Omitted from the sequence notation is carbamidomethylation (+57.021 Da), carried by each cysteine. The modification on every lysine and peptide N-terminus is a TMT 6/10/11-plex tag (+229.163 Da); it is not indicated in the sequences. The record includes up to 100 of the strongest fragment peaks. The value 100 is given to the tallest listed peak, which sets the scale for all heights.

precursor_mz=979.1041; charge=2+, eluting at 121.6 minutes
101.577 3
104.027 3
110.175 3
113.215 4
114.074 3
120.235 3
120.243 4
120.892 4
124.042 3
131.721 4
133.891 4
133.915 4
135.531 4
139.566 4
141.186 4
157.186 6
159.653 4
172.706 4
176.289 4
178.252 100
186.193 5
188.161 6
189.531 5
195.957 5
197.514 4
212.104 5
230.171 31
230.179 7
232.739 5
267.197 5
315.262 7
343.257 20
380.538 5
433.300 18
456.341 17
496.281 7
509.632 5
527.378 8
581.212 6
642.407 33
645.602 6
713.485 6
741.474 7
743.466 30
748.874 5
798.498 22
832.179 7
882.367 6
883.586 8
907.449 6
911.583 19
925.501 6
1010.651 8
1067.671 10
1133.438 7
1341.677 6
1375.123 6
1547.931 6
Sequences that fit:
1) LLADVGLVGFPNVGK (99%)
Modifications: only the fixed ones
Chemical formula: C86[13C]8H155N19[15N]2O23
Monoisotopic mass: 1956.1814 Da
Error: +6.3 ppm
Explained intensity: 44%
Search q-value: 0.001
Protein match: GTPase Obg (obg, B8FUR9)
Position in protein: 157-171
Peak assignments: b4 = 642.407, intact tag = 230.171, y5 = 743.466, b6 = 798.498, b1 = 343.257, b7 = 911.583, y2 = 433.300, b2 = 456.341, b9 = 1067.671, b3 = 527.378, b8 = 1010.651, a7 = 883.586, a1 = 315.262, b5 = 741.474, a5 = 713.485

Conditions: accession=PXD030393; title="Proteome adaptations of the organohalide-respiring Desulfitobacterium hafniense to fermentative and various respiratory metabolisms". Sampled organism(s): Desulfitobacterium hafniense DCB-2. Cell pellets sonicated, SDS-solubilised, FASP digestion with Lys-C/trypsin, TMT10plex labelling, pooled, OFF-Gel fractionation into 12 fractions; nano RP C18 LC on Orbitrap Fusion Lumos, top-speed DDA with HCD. Sample details: strain: DCB-2; material: cells; extract: OFF-Gel peptide fraction; fraction: 07. Protease: trypsin. The measurements used Orbitrap Fusion Lumos as the mass spectrometer and HCD for fragmentation.